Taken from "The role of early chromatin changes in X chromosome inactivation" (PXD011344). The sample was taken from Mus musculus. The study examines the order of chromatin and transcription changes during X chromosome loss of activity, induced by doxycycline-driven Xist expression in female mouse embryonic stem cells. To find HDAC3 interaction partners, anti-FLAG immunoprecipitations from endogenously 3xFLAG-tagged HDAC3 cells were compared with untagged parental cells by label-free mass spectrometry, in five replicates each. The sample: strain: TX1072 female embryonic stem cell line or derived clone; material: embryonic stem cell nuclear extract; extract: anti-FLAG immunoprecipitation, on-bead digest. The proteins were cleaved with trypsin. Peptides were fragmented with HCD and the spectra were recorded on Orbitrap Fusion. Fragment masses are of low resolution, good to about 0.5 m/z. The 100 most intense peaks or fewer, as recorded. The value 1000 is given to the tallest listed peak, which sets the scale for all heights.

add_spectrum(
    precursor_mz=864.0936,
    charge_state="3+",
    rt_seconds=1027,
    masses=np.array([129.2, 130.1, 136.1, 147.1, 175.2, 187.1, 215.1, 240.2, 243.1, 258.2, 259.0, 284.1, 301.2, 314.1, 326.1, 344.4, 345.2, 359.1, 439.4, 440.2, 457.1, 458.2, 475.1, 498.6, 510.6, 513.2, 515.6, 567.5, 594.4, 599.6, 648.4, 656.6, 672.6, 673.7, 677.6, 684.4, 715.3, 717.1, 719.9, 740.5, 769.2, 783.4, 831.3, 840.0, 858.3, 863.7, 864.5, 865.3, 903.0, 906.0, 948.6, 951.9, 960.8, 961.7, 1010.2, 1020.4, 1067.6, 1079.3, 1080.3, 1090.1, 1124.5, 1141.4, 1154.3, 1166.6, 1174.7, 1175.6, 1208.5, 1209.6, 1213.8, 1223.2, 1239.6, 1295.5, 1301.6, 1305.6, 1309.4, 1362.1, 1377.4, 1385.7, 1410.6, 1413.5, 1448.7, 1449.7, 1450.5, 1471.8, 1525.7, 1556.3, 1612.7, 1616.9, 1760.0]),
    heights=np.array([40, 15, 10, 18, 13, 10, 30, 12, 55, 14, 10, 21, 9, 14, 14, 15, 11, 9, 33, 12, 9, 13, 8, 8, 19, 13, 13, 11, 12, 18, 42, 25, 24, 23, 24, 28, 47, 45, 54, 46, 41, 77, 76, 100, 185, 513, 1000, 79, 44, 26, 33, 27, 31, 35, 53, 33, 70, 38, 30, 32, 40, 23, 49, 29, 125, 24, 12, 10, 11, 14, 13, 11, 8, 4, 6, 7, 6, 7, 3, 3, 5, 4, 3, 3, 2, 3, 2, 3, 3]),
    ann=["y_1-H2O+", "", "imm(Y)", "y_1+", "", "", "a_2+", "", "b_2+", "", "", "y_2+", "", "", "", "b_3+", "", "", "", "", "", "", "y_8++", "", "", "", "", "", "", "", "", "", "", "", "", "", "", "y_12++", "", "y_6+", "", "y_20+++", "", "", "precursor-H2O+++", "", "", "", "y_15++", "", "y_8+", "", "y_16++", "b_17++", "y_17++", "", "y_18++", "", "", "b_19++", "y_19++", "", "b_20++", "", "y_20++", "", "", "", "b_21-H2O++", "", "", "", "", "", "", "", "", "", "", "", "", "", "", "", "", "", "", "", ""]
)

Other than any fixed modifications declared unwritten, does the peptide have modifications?
Modifications to report: none.

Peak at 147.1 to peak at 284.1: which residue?
They sit 137.0 apart, and that matches histidine (H) (residue mass 137.1).

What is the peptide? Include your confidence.
LETLDVDTRDHYLAAHAEQQHK
Chance of being right: 99%